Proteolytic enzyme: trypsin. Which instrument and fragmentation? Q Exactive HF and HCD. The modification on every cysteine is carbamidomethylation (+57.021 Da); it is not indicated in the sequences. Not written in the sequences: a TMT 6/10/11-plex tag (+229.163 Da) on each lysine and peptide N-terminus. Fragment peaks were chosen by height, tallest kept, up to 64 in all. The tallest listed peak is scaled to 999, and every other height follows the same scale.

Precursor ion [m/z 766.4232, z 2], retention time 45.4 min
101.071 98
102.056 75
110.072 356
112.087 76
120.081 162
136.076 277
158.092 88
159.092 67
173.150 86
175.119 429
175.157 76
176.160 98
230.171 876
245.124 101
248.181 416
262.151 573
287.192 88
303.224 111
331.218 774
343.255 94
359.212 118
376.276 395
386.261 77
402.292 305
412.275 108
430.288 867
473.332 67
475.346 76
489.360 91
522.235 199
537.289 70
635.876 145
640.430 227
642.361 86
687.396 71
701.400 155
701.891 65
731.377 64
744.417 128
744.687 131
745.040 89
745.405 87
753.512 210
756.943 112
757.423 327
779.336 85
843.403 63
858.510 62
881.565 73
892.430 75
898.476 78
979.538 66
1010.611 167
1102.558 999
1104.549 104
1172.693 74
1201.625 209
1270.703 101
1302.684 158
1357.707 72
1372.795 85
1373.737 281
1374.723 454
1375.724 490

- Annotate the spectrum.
  175.12 y1 +R, 262.15 y2 +S, 522.24 y4 +ME, 779.34 y6 +QE, 1102.56 y9 +PLI, 1201.63 y10 +V, 331.22 b1 +T, 430.29 b2 +V, 640.43 b4 +PL, 753.51 b5 +I, 881.57 b6 +Q, 1010.61 b7 +E, 1270.70 b9 +ME, 158.09 y1-NH3, 245.12 y2-NH3, 412.28 b2-H2O, 303.22 a1, 402.29 a2, 757.42 p-H2O(2+), 101.07 immonium Q, 102.06 immonium E, 112.09 immonium R-NH3, 230.17 whole tag

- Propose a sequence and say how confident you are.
  TVPLIQEMESR (firm, 99%)

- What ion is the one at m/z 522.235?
  What appears at m/z 522.235 is y4, namely the last 4 residues (MESR), charge 1+.